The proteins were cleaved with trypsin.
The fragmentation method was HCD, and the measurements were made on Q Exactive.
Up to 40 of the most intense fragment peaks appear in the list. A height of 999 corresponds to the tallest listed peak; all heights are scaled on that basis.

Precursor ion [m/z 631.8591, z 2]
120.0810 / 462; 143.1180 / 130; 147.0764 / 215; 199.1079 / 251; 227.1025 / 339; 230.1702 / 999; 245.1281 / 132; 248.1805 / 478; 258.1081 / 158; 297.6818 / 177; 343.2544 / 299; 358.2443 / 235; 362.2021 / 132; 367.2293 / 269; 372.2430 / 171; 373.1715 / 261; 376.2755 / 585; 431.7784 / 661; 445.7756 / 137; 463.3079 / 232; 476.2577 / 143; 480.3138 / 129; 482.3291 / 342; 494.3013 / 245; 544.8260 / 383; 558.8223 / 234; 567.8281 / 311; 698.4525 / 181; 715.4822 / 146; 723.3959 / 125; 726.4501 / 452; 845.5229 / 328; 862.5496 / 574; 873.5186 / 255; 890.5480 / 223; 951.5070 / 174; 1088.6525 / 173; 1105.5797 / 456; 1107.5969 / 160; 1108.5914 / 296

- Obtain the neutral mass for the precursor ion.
  The calculation (m/z − 1.00728) × 2 returns 1261.704 Da.

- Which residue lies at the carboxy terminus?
  Glutamine, symbol Q.

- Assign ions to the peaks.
  147.0764 [y1+] | 373.1715 [y3+] | 343.2544 [b1+] | 372.2430 [b4++] | 890.5480 [b5+] | 445.7756 [b5++] | 494.3013 [b6++] | 558.8223 [b7++] | 258.1081 [y2-H2O+] | 482.3291 [b2-NH3+] | 726.4501 [b4-NH3+] | 873.5186 [b5-NH3+] | 862.5496 [a5+] | 120.0810 [imm F] | 230.1702 [tag ion]

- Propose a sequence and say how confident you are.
  [+229.1629]-IRPFFPQ[+0.9840]Q
Confidence: 0.98

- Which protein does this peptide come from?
  Fibrinogen beta chain (FGB, P02675), residues 484 to 491.

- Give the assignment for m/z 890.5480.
  That's b5+ at m/z 890.5480, in other words the first 5 residues (IRPFF), charge 1+.

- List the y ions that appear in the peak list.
  y1 and y3.

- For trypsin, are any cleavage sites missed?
  Missed cleavages: none.